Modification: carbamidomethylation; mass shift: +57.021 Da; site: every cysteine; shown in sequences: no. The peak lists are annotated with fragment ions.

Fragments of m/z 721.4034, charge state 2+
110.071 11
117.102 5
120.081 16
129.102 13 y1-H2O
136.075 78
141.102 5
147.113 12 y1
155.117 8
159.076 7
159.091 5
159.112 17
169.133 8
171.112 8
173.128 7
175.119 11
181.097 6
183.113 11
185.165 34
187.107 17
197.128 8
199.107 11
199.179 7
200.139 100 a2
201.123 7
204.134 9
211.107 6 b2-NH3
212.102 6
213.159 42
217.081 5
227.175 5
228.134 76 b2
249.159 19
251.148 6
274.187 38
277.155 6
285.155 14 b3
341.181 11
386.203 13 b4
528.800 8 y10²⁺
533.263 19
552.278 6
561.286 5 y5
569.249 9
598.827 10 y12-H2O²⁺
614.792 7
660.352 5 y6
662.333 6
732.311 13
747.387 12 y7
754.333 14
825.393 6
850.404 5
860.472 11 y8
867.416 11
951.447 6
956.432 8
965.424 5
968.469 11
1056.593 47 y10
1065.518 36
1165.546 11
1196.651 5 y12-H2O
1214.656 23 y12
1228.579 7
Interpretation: NIGTPVLSVEDAVK
Confidence: good
Not ruled out: nothing close
Modified residues: none | Backbone bonds with an ion: 8 of 13 | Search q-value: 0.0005 | Order not fixed by the main ion series: N1-I2, P5-V6, E10-V13

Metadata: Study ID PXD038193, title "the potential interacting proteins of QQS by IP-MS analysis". Sample origin: Arabidopsis thaliana. Enzymatic digestion was performed using trypsin. Spectra were recorded on LTQ using HCD fragmentation.